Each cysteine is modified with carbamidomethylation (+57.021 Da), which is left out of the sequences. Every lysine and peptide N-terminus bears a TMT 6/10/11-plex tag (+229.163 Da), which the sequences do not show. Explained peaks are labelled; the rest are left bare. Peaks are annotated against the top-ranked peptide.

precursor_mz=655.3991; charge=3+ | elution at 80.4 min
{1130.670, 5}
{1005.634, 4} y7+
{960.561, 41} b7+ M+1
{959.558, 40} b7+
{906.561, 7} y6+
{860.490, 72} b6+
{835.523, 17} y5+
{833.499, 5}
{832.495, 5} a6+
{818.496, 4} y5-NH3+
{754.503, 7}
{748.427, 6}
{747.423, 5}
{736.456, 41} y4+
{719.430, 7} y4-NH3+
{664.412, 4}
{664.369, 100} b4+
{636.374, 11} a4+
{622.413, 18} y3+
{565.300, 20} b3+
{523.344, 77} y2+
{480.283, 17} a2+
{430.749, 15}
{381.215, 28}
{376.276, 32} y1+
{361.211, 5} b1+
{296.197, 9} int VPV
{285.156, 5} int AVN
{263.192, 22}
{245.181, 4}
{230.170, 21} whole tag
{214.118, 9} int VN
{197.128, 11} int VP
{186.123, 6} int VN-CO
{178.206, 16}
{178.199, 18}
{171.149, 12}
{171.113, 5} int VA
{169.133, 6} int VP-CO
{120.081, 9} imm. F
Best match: MFGVPVVVAVNVFK (confidence 99%)
Modifications: only the fixed ones; Monoisotopic mass: 1963.1735 Da

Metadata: The analysed material came from Mus musculus. The sample was digested using trypsin. Instrument used: Orbitrap Fusion Lumos. Fragmentation used: HCD.